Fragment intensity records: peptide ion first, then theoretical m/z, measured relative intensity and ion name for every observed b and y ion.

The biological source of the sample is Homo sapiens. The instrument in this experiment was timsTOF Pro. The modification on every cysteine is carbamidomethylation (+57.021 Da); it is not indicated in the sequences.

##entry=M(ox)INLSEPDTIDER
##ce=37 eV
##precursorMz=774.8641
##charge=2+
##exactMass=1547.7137
#m/z, intensity, Ion
261.127, 54, b2
375.170, 77, b3
419.188, 74, y3
488.254, 62, b4
532.273, 87, y4
575.286, 100, b5
633.320, 44, y5
704.328, 56, b6
748.347, 37, y6
845.400, 62, y7
974.443, 37, y8
1061.475, 55, y9
1174.559, 64, y10
1288.602, 60, y11
END

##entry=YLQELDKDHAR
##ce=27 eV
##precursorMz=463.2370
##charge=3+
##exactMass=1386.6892
#m/z, intensity, Ion
246.156, 26, y2
371.186, 36, y6++
383.215, 81, y3
427.728, 68, y7++
492.249, 42, y8++
498.242, 100, y4
556.278, 35, y9++
607.296, 32, b10++
612.820, 40, y10++
626.337, 95, y5
647.340, 17, b5
741.364, 59, y6
854.448, 92, y7
983.490, 15, y8
1111.549, 23, y9
END

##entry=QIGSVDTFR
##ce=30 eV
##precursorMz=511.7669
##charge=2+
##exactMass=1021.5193
#m/z, intensity, Ion
299.171, 56, b3
322.187, 84, y2
423.235, 46, y3
538.262, 64, y4
637.330, 40, y5
724.362, 20, y6
781.384, 100, y7
894.468, 62, y8
END